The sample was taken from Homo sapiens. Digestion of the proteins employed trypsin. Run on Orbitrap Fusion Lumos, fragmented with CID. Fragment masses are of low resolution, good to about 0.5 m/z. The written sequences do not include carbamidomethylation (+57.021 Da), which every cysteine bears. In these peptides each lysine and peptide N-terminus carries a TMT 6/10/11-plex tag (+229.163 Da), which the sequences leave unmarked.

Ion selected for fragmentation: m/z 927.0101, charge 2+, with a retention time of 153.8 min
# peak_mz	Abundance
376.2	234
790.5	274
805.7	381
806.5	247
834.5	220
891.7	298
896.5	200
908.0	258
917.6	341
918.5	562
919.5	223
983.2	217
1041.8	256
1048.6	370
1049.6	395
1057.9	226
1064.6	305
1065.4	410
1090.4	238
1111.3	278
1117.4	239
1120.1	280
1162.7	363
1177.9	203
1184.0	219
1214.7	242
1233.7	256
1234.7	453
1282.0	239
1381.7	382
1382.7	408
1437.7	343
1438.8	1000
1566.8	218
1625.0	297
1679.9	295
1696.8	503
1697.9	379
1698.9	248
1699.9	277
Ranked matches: {"WGFGLEELYGLALR": "90%"}
Elemental formula: C86[13C]4H134N19[15N]O22
Calculated mass: 1852.0086 Da
Mass error: -1.6 ppm
Intensity explained: 21%
Backbone bonds with an ion: 5 of 13
Taxon: Homo sapiens
Peak labels: {"790.5": "b5", "805.7": "y7", "806.5": "y7 M+1", "1048.6": "b7", "1233.7": "y11", "1381.7": "b10", "1382.7": "b10 M+1", "1437.7": "y13"}